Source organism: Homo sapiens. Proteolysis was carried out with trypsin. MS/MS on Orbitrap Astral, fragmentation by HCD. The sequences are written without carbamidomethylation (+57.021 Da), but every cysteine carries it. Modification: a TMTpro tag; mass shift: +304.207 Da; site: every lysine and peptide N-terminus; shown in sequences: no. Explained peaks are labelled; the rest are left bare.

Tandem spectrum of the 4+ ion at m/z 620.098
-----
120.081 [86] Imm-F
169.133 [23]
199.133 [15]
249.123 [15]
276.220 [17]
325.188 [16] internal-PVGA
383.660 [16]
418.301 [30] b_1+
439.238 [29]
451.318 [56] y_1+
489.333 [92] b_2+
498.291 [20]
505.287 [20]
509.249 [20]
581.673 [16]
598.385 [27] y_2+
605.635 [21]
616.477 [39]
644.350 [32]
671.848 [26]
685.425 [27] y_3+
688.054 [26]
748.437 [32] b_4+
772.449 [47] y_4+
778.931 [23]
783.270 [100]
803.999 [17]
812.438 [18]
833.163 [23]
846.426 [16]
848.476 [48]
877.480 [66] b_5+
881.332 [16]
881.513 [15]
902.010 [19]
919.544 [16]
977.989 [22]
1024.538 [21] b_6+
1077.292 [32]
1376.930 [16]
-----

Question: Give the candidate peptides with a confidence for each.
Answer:
1. LAMQEFMILPVGASSFK: near certain

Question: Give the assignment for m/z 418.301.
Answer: The peak at m/z 418.301 is b_1+: the first residue (L), charge 1+.

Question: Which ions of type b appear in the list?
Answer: b1, b2, b4, b5 and b6.